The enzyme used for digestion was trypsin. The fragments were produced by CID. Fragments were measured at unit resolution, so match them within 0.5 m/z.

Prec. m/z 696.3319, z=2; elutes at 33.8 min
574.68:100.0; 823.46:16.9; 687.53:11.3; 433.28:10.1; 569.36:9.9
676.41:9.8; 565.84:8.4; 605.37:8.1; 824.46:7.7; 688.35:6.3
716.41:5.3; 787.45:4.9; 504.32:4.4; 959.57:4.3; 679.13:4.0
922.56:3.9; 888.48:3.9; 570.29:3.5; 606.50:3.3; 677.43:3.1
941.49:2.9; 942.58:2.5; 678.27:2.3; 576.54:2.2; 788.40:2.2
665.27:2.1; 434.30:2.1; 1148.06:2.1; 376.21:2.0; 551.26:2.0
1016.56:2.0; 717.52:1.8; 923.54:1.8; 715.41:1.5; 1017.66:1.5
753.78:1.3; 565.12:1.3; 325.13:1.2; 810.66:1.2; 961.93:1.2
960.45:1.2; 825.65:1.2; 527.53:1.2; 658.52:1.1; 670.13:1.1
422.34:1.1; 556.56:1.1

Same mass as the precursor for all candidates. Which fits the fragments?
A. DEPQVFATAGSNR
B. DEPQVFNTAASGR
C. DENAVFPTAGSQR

Pick A, DEPQVFATAGSNR. The number of matched b and y ions is 15 for A, 7 for B and 4 for C.

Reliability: 99%
Assignments: 574.68 = y11^2+; 823.46 = y8; 687.53 = precursor-H2O^2+; 433.28 = y4; 569.36 = b5; 676.41 = y7; 605.37 = y6; 824.46 = y8 M+1; 716.41 = b6; 787.45 = b7; 504.32 = y5; 959.57 = b9; 922.56 = y9; 888.48 = b8; 570.29 = b5 M+1; 606.50 = y6 M+1; 677.43 = y7 M+1; 941.49 = b9-H2O; 788.40 = b7 M+1; 434.30 = y4 M+1; 376.21 = y3; 551.26 = b5-H2O; 1016.56 = b10; 717.52 = b6 M+1; 923.54 = y9 M+1; 1017.66 = b10 M+1; 960.45 = b9 M+1